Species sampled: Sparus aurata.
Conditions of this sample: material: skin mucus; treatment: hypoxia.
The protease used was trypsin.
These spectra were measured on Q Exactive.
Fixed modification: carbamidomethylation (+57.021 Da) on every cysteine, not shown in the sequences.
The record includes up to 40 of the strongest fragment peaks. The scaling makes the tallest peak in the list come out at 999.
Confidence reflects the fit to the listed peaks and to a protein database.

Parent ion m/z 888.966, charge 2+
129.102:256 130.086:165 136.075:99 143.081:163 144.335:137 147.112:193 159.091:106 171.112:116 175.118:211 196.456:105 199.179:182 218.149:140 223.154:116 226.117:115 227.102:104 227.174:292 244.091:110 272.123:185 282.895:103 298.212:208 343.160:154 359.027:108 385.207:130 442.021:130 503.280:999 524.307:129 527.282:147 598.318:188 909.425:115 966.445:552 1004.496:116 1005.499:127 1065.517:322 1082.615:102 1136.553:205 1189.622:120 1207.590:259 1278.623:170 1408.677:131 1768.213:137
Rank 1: LLAAEAAAVGYQDPSTAK via the M+1 peak (highly likely, 90%)
Modified residues: none
Formula: C78H126N20O27
Backbone bonds with an ion: 11 of 17
Neutral mass: 1775.917 Da (M+1 peak)
Order not fixed by the main ion series: A4-E5, Y11-D13, P14-T16
Explained peaks: y1-H2O at 129.10; y1-NH3 at 130.09; Y immonium at 136.08; internal-AA at 143.08; y1 at 147.11; internal-AV at 171.11; a2 at 199.18; y2 at 218.15; b2 at 227.17; internal-QD at 244.09; internal-AAE at 272.12; b3 at 298.21; internal-AAEA at 343.16; internal-LAAE at 385.21; y5 at 503.28; y8 at 909.43; y9 at 966.45; y10 at 1065.52; y11 at 1136.55; y12 at 1207.59; y13 at 1278.62